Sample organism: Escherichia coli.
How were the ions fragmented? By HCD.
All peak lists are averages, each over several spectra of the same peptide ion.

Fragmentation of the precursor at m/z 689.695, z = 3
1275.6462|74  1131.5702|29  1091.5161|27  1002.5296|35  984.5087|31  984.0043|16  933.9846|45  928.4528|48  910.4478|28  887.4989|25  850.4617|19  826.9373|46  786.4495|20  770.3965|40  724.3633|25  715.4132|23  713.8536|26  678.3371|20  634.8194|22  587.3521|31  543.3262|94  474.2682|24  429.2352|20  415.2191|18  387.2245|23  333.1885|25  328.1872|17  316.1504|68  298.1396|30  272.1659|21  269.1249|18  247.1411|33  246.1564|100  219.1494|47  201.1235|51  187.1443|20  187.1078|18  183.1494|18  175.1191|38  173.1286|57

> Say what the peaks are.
{"175.1191": "y1", "246.1564": "y2", "474.2682": "y4", "587.3521": "y5", "715.4132": "y6", "786.4495": "y7", "887.4989": "y8", "1002.5296": "y9", "1131.5702": "y10", "634.8194": "y11(2+)", "678.3371": "y12(2+)", "713.8536": "y13(2+)", "770.3965": "y14(2+)", "826.9373": "y15(2+)", "933.9846": "y17(2+)", "984.5087": "y18(2+)", "201.1235": "b2", "316.1504": "b3", "415.2191": "b4", "298.1396": "b3-H2O", "173.1286": "a2", "387.2245": "a4", "272.1659": "int(LAS)", "328.1872": "int(DVL)", "429.2352": "int(TDVL)"}

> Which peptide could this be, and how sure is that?
1. VTDVLLASHEN[+0.9840]TAQIIDAR [99%]

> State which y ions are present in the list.
y1, y2, y4, y5, y6, y7, y8, y9, y10, y11, y12, y13, y14, y15, y17 and y18.

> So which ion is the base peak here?
m/z 246.1564 is labelled y2, which refers to the last 2 residues (AR), charge 1+.

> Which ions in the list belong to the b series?
b2, b3 and b4.

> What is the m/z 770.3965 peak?
The ion y14(2+) accounts for m/z 770.3965: the last 14 residues (LASHENTAQIIDAR), charge 2+.